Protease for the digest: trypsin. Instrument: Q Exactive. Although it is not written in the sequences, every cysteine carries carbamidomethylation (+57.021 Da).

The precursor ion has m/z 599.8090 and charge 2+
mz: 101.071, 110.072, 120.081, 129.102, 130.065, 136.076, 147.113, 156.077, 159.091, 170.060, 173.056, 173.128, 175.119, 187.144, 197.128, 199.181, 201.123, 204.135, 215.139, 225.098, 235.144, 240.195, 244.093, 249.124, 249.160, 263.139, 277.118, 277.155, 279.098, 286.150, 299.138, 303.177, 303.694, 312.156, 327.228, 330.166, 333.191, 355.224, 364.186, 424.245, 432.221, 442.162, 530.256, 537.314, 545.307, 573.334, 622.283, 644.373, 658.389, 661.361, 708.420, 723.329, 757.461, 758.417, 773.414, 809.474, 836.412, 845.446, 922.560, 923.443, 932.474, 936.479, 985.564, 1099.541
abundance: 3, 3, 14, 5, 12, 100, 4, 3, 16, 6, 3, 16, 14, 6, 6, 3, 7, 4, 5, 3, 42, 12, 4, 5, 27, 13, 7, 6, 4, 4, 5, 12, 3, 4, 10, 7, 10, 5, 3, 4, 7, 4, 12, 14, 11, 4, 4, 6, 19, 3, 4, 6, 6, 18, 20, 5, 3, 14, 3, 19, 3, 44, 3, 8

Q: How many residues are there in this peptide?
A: Number of residues: 9.

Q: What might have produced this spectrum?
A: VYYDLLEQR
Match probability: 99%
Other possibilities: none close

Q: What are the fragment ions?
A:
136.076: imm. Y
936.479: y7
235.144: a2
773.414: y6
658.389: y5
175.119: y1
263.139: b2
303.177: y2
545.307: y4
1099.541: y8
432.221: y3
442.162: int YYD
286.150: y2-NH3
279.098: int YD
101.071: imm. Q